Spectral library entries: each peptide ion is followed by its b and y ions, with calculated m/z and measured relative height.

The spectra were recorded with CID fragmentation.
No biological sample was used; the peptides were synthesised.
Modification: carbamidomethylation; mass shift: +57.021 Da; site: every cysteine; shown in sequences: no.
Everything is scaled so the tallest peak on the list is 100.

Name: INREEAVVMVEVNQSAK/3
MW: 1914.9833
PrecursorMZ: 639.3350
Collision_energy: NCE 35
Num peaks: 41
217.124 1 y4++
218.150 6 y2+
228.134 8 b2+
257.143 1 b4++
274.145 4 y5++
305.182 19 y3+
321.664 10 b5++
357.182 8 b6++
384.235 4 b3+
388.201 8 y7++
406.717 30 b7++
433.241 23 y4+
456.251 46 b8++
503.255 40 y9++
513.278 14 b4+
521.771 56 b9++
547.283 100 y5+
552.790 32 y10++
571.305 91 b10++
602.324 29 y11++
646.352 37 y6+
685.361 41 b12++
702.364 11 y13++
713.358 15 b6+
742.382 17 b13++
766.885 3 y14++
775.394 70 y7+
806.412 45 b14++
812.426 19 b7+
844.935 36 y15++
849.928 26 b15++
874.463 38 y8+
885.446 43 b16++
911.495 34 b8+
1005.503 26 y9+
1042.535 22 b9+
1104.572 9 y10+
1141.603 9 b10+
1270.646 1 b11+
1274.677 1 y12+
1369.714 1 b12+

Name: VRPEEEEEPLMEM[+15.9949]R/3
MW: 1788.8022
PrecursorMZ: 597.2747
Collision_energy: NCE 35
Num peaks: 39
175.119 1 y1+
177.118 1 b3++
226.102 1 y3++
256.177 7 b2+
291.622 2 y4++
306.161 1 b5++
322.154 5 y2+
348.164 1 y5++
353.230 1 b3+
370.682 3 b6++
396.691 100 y6++
435.204 11 b7++
451.197 19 y3+
461.212 8 y7++
482.272 2 b4+
499.725 78 b8++
525.733 4 y8++
548.251 14 b9++
582.237 30 y4+
590.255 1 y9++
604.793 5 b10++
611.315 4 b5+
670.314 18 b11++
695.321 11 y5+
719.297 1 y11++
734.835 6 b12++
740.357 8 b6+
767.824 5 y12++
792.374 67 y6+
808.353 6 b13++
845.874 1 y13++
869.400 12 b7+
921.417 3 y7+
998.443 50 b8+
1050.459 1 y8+
1179.502 1 y9+
1208.579 1 b10+
1339.620 1 b11+
1534.640 1 y12+

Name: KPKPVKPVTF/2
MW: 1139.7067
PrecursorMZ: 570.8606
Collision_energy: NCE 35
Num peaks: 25
166.086 2 y1+
226.155 71 b2+
267.134 35 y2+
296.179 1 y5++
339.737 2 b6++
354.250 19 b3+
366.202 1 y3+
388.263 3 b7++
394.239 3 y7++
437.797 34 b8++
451.303 3 b4+
458.287 30 y8++
463.255 48 y4+
488.321 75 b9++
506.813 46 y9++
550.371 15 b5+
591.350 8 y5+
678.466 47 b6+
690.419 3 y6+
775.519 2 b7+
787.471 100 y7+
874.587 42 b8+
915.566 64 y8+
975.635 2 b9+
1012.619 28 y9+

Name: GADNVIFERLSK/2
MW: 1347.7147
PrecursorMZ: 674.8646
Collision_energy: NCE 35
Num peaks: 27
234.145 5 y2+
244.093 2 b3+
347.229 4 y3+
358.136 6 b4+
390.224 1 y6++
446.766 5 y7++
457.204 19 b5+
496.300 2 y8++
501.754 3 b9++
503.330 23 y4+
553.322 63 y9++
558.296 2 b10++
570.288 8 b6+
601.812 4 b11++
610.835 17 y10++
632.373 17 y5+
646.354 6 y11++
717.357 2 b7+
779.441 68 y6+
846.399 4 b8+
892.525 100 y7+
991.594 9 y8+
1002.500 12 b9+
1105.636 3 y9+
1115.584 17 b10+
1202.616 12 b11+
1220.663 6 y10+

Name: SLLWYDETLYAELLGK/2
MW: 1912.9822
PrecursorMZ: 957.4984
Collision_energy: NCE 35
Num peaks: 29
314.207 7 b3+
317.218 5 y3+
430.302 13 y4+
500.287 17 b4+
504.292 1 y9++
559.345 16 y5+
626.327 1 y11++
630.382 30 y6+
663.350 13 b5+
778.377 8 b6+
793.445 68 y7+
800.898 29 y13++
857.440 34 y14++
906.529 32 y8+
907.420 12 b7+
1007.577 29 y9+
1008.467 12 b8+
1121.551 16 b9+
1136.620 21 y10+
1251.647 67 y11+
1284.615 16 b10+
1355.652 10 b11+
1414.710 100 y12+
1484.694 9 b12+
1597.778 10 b13+
1600.789 33 y13+
1710.863 15 b14+
1713.873 3 y14+
1767.884 3 b15+

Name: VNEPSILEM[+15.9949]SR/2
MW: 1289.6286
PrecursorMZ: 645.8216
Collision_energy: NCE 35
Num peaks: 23
214.119 9 b2+
262.151 3 y2+
326.160 8 y5++
343.161 26 b3+
409.186 11 y3+
426.218 1 y7++
440.214 1 b4+
474.745 22 y8++
527.246 2 b5+
538.229 22 y4+
539.266 18 y9++
596.287 7 y10++
640.330 1 b6+
651.313 14 y5+
753.414 8 b7+
764.397 6 y6+
851.429 6 y7+
882.457 3 b8+
948.482 100 y8+
1029.492 2 b9+
1077.525 15 y9+
1116.524 1 b10+
1191.567 1 y10+